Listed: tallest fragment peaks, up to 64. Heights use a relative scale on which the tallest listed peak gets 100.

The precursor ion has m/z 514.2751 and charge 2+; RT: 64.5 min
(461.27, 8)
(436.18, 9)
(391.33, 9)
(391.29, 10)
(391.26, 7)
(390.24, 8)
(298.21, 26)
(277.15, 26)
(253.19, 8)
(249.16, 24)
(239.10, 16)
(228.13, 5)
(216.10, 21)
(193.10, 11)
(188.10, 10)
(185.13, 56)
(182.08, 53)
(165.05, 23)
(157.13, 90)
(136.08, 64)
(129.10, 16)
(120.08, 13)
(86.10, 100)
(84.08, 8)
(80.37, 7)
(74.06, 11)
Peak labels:
imm. L/I	86.10
a2	157.13
imm. Y	136.08
b2	185.13
y1	182.08
internal LY	277.15
b3	298.21
internal LY-CO	249.16
internal NT	216.10
y2	239.10
imm. T	74.06
internal NT-CO	188.10
y4-H2O	436.18
b4	461.27
internal ILY	390.24
internal LN	228.13
Best hit: AILYLNTGY [99%]
Chemical formula: C49H74N10O14
Intensity explained: 82%
Backbone bonds with an ion: 5 of 8
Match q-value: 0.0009
Species: Bos taurus
Measured neutral mass: 1026.536 Da
Specificity: one end was not made by the enzyme
Order taken from the database: A1-I2, L5-T7

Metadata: The sample analysed here came from Bos taurus. Sample conditions: strain: TBL20 (BL20 infected with Theileria annulata Hissar); material: extracellular vesicles from culture supernatant; treatment: Theileria annulata infection; time: 12 hours conditioning; medium: RPMI with 20% EV-depleted fetal calf serum; extract: ultracentrifugation EV pellet, tryptic digest. Digestion was done with trypsin. Instrument for these spectra: Q Exactive.